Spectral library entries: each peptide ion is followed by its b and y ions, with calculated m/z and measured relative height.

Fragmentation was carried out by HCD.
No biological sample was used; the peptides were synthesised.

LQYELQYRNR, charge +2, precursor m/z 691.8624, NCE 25
175.119 55 y_1
242.150 100 b_2
289.162 20 y_2
405.213 28 b_3
425.238 97 y_6++
489.759 11 y_7++
534.256 23 b_4
571.291 35 y_8++
635.320 21 y_9++
647.340 14 b_5
736.385 12 y_5
775.398 9 b_6
849.469 7 y_6
978.512 11 y_7
1094.563 16 b_8
1141.575 22 y_8
1208.606 30 b_9

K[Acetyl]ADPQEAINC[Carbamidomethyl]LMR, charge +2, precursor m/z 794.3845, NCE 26
175.119 5 y_1
242.150 28 b_2
306.159 4 y_2
357.177 67 b_3
419.243 3 y_3
579.274 10 y_4
582.288 3 b_5
616.300 55 y_10++
673.813 17 y_11++
693.317 32 y_5
711.331 9 b_6
782.368 5 b_7
806.401 18 y_6
877.438 31 y_7
895.452 5 b_8
1006.481 24 y_8
1134.539 11 y_9
1231.592 100 y_10
1346.619 32 y_11
1417.656 5 y_12

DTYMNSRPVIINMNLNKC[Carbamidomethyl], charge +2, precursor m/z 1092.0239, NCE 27
179.048 25 y_1
307.143 62 y_2
380.145 17 b_3
421.186 54 y_3
511.186 12 b_4
534.270 25 y_4
648.313 21 y_5
768.371 17 b_13++
868.362 42 b_7
881.934 29 b_15++
893.397 25 y_7
1003.003 29 b_17++
1006.481 29 y_8
1034.510 100 y_17++
1064.483 33 b_9
1177.567 33 b_10
1290.651 42 b_11
1315.686 21 y_11
1404.694 33 b_12
1535.734 46 b_13
1649.777 17 b_14
1762.861 29 b_15

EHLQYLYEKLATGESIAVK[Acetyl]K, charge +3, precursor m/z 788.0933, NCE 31
147.113 26 y_1
267.109 100 b_2
317.218 93 y_2
380.193 65 b_3
416.287 28 y_3
487.324 35 y_4
508.251 27 b_4
600.408 11 y_5
643.888 16 y_12++
659.346 6 b_10++
671.315 26 b_5
687.440 22 y_6
694.864 6 b_11++
745.388 4 b_12++
784.399 37 b_6
789.940 6 y_14++
816.483 6 y_7
846.483 6 y_15++
873.504 56 y_8
928.014 13 y_16++
947.462 27 b_7
973.997 6 b_17++
974.552 71 y_9
992.044 15 y_17++
1045.589 75 y_10
1048.586 26 y_18++
1076.505 30 b_8
1158.673 29 y_11
1204.600 4 b_9
1286.768 12 y_12
1415.810 5 y_13

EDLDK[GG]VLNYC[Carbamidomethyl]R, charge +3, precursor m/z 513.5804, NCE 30
175.119 7 y_1
245.077 8 b_2
249.610 2 y_3++
306.632 1 y_4++
335.150 13 y_2
358.167 9 b_5++
363.174 3 y_5++
498.213 31 y_3
533.777 3 y_7++
591.290 4 y_8++
612.256 100 y_4
647.832 3 y_9++
725.340 51 y_5
814.394 8 b_6
824.408 7 y_6

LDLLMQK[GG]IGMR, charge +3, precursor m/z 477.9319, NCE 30
175.119 20 y_1
229.118 71 b_2
306.159 9 y_2
342.202 51 b_3
359.705 9 y_5++
363.181 100 y_3
423.734 11 y_6++
455.286 10 b_4
476.265 69 y_4
489.255 49 y_7++
545.797 23 y_8++
602.339 7 y_9++
659.852 10 y_10++
718.403 49 y_5
846.461 67 y_6
977.502 58 y_7
1090.586 14 y_8

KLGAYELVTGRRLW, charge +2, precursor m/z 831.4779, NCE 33
205.097 22 y_1
242.186 39 b_2
299.208 17 b_3
318.181 11 y_2
370.245 39 b_4
444.264 6 y_7++
474.282 50 y_3
500.806 50 y_8++
533.308 28 b_5
565.327 6 y_9++
630.383 11 y_4
646.859 22 y_10++
662.351 50 b_6
672.891 100 b_12++
687.405 17 y_5
710.888 89 y_12++
729.433 56 b_13++
767.430 61 y_13++
775.435 33 b_7
788.453 33 y_6
874.503 22 b_8
887.521 22 y_7
975.551 11 b_9
1000.605 39 y_8
1129.648 17 y_9
1188.674 11 b_11
1292.711 11 y_10
1420.770 6 y_12

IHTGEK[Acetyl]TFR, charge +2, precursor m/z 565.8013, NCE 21
175.119 1 y_1
251.150 73 b_2
352.198 13 b_3
423.235 3 y_3
509.259 50 y_8++
538.262 3 b_5
593.341 4 y_4
779.405 20 y_6
880.452 100 y_7

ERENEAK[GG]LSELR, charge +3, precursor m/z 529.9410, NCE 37
175.119 19 y_1
286.151 4 b_2
288.203 41 y_2
329.643 2 b_5++
415.194 3 b_3
417.246 10 y_3
430.253 2 y_6++
504.278 93 y_4
529.237 17 b_4
617.362 100 y_5
658.279 44 b_5
729.316 33 b_6
859.500 12 y_6
930.537 2 y_7
971.454 4 b_7